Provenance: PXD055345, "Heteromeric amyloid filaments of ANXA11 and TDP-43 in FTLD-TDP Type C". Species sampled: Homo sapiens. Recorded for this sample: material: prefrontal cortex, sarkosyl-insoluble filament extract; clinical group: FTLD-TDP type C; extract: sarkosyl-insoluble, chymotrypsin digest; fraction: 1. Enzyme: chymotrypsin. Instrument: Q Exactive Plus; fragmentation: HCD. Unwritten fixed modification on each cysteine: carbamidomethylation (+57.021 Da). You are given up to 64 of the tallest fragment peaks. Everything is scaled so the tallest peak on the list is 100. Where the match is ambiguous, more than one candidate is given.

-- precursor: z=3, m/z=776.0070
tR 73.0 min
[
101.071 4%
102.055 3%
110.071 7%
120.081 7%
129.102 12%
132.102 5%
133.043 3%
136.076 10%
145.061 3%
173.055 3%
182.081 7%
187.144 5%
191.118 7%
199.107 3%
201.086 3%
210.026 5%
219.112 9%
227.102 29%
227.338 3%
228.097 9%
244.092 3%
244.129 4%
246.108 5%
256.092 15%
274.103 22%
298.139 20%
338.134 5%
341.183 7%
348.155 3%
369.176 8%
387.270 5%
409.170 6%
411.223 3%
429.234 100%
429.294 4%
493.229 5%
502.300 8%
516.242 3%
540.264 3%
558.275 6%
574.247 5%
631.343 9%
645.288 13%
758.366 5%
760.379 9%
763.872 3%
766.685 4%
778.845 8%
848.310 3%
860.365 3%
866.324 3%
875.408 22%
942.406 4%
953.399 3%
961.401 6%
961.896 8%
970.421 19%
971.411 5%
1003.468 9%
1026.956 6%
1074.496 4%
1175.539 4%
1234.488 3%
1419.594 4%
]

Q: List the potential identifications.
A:
1. DGTLGYYHDETAQDEEDRVL | 99%

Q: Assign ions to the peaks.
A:
Imm-Q: 101.071
Imm-E: 102.055
Imm-H: 110.071
y1: 132.102
Imm-Y: 136.076
a2: 145.061
b2: 173.055
a3: 246.108
b3-H2O: 256.092
b3: 274.103
b4-H2O: 369.176
y3: 387.270
y8-H2O 2+: 493.229
y4: 502.300
y5: 631.343
y6: 760.379
y13 2+: 778.845
y14 2+: 860.365
y7: 875.408
y16-H2O 2+: 961.401
y16-NH3 2+: 961.896
y16 2+: 970.421
y8: 1003.468
y17 2+: 1026.956
y9: 1074.496
y10: 1175.539
b11-H2O: 1234.488

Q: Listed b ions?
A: b2 and b3.